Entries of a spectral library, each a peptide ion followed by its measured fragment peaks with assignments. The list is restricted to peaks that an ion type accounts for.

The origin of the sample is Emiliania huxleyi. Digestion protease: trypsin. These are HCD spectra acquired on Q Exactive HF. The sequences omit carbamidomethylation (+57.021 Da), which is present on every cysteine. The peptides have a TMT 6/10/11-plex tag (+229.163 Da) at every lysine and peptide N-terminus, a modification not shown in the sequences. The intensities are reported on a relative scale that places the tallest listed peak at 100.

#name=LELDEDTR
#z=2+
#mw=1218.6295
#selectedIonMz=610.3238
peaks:
m/z 112.087: 3 imm. R-NH3
m/z 157.109: 3 y1-H2O
m/z 158.093: 13 y1-NH3
m/z 175.119: 22 y1
m/z 217.082: 1 internal DT
m/z 230.171: 36 intact tag
m/z 245.077: 2 internal DE
m/z 258.156: 5 y2-H2O
m/z 259.140: 10 y2-NH3
m/z 276.167: 100 y2
m/z 315.260: 9 a1
m/z 343.255: 12 b1
m/z 391.194: 2 y3
m/z 444.303: 4 a2
m/z 472.297: 16 b2
m/z 520.237: 3 y4
m/z 557.386: 2 a3
m/z 585.381: 5 b3
m/z 700.408: 13 b4
m/z 801.456: 1 a5
m/z 829.450: 3 b5
m/z 944.478: 11 b6
END
Assignment confidence: 99%

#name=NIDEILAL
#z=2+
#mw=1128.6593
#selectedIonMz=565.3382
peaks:
m/z 102.055: 3 imm. E
m/z 132.102: 39 y1
m/z 185.129: 11 y2-H2O
m/z 203.139: 30 y2
m/z 230.171: 18 intact tag
m/z 245.077: 4 internal DE
m/z 344.213: 18 b1
m/z 429.303: 7 y4
m/z 457.297: 17 b2
m/z 572.325: 54 b3
m/z 673.372: 15 y6
m/z 701.367: 100 b4
m/z 786.457: 6 y7
m/z 814.451: 29 b5
m/z 927.535: 2 b6
END
Assignment confidence: 98%

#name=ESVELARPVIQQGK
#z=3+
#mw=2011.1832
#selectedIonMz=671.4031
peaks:
m/z 230.170: 100 intact tag
m/z 331.218: 12 a1
m/z 359.213: 12 b1
m/z 376.276: 22 y1
m/z 433.297: 12 y2
m/z 446.245: 8 b2
m/z 545.313: 6 b3
m/z 561.356: 5 y3
m/z 674.356: 12 b4
m/z 787.441: 5 b5
m/z 998.619: 6 y7
END
Assignment confidence: 99%

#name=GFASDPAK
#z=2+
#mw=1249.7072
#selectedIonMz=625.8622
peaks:
m/z 230.170: 100 intact tag
m/z 259.197: 4 a1
m/z 287.192: 15 b1
m/z 376.276: 47 y1
m/z 406.266: 11 a2
m/z 434.260: 13 b2
m/z 447.313: 4 y2
m/z 477.303: 3 a3
m/z 505.298: 7 b3
m/z 544.366: 48 y3
m/z 592.330: 6 b4
m/z 707.357: 26 b5
END
Assignment confidence: 99%